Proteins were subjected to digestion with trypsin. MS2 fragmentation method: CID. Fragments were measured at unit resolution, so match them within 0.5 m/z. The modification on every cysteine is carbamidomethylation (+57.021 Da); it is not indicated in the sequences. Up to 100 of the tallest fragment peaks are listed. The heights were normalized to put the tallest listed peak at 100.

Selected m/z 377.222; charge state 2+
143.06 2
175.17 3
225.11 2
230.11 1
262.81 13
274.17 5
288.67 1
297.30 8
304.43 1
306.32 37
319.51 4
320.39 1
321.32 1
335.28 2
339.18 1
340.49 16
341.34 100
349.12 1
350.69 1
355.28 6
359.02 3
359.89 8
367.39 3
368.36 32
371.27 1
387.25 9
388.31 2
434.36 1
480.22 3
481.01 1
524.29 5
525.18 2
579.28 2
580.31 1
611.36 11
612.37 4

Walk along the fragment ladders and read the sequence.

With m/z 377.222 and charge 2+, the precursor has a neutral mass of 752.429 Da.

y ions: C-terminus first, starting mass water plus a proton (19.018):
y1 175.17: +156.15 = R
y2 274.17: +99.00 = V
y3 387.25: +113.08 = L/I
y4 524.29: +137.04 = H
y5 611.36: +87.07 = S
Last y ion to whole peptide (MH+): 142.08 = perhaps A + A

b series, N-terminal end first, starting from the mass of a proton (1.007):
b2 143.06: +142.05 = perhaps A + A
b 480.22: +337.16 = a gap (residues unknown)
b 579.28: +99.06 = V
Subtracting water and the last b ion from MH+: 156.15 = R

So far the sequence reads (142.05 Da)SHLVR, with masses in place of the unread parts. I and L are not distinguished.

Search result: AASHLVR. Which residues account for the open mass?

Gap 142.05 -> AA (142.074)
Its calculated mass is 752.429 Da, and the precursor gives 752.429.

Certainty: 0.99
Explained peaks:
b_2	143.06
y_1	175.17
y_4 2+	262.81
y_2	274.17
y_5-H2O 2+	297.30
y_5 2+	306.32
prec-H2O 2+	368.36
y_3	387.25
y_3 isotope	388.31
b_5	480.22
y_4	524.29
y_4 isotope	525.18
b_6	579.28
b_6 isotope	580.31
y_5	611.36
y_5 isotope	612.37